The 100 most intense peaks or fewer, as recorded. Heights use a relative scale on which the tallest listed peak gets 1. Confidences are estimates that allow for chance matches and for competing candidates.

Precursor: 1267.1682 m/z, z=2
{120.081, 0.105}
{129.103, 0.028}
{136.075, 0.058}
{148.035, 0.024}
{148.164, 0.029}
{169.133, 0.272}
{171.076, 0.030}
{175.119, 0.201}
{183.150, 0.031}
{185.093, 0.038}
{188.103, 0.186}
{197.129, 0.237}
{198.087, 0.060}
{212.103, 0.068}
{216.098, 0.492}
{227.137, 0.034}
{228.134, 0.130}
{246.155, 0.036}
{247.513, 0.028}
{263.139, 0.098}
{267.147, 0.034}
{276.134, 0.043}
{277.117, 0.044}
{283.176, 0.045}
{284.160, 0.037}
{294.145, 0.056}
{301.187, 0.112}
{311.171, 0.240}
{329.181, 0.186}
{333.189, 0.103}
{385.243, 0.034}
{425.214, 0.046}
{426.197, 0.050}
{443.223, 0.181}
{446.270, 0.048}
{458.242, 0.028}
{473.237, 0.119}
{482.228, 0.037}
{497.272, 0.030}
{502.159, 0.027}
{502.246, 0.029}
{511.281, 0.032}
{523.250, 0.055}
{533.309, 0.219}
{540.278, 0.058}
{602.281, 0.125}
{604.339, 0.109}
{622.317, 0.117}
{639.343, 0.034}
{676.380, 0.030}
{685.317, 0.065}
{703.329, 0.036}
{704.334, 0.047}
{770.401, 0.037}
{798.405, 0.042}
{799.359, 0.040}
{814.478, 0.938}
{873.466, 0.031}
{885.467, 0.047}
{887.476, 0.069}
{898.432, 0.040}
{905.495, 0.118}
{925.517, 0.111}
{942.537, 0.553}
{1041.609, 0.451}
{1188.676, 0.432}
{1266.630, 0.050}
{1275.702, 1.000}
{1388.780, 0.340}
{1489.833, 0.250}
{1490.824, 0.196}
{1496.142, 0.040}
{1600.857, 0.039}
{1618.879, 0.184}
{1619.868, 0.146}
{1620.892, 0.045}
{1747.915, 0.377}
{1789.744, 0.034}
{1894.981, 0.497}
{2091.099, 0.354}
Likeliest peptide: NTLNPVFEETLSFVQPLASLSAR - 0.99
PTMs: none
Elemental formula: C114H181N29O36
Theoretical neutral mass: 2532.3224 Da
Cleavages seen: 20 of 22
Precursor neutral mass: 2532.322 Da
Order not shown by the fragments: N1-T2, P16-L17
Ions assigned:
175.12  y1
246.16  y2
333.19  y3
446.27  y4
533.31  y5
604.34  y6
814.48  y8
942.54  y9
1041.61  y10
1188.68  y11
1275.70  y12
1388.78  y13
1489.83  y14
1618.88  y15
1747.92  y16
1894.98  y17
2091.10  y19
216.10  b2
329.18  b3
443.22  b4
540.28  b5
639.34  b6
925.52  y9-NH3
1600.86  y15-H2O
198.09  b2-H2O
311.17  b3-H2O
425.21  b4-H2O
426.20  b4-NH3
523.25  b5-NH3
622.32  b6-NH3
898.43  b8-NH3
188.10  a2
301.19  a3
169.13  int PV-CO
197.13  int PV
212.10  int NP
228.13  int LN
277.12  int FE
385.24  int LASL
458.24  int NPVF
473.24  int PVFE
602.28  int PVFEE
703.33  int PVFEET
120.08  F immonium
1490.82  y14 isotope
1619.87  y15 isotope

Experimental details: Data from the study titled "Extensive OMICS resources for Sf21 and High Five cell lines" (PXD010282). Organisms in this study: Spodoptera frugiperda and Trichoplusia ni. Sample details: strain: Sf21; material: cells; extract: tryptic peptides, high pH reversed-phase prefractionated; method: MaxQuant Andromeda peak list, HCD FTMS. Protein digestion was performed with trypsin. Multiply charged fragments may be listed at their singly charged m/z, since the data were charge-deconvoluted.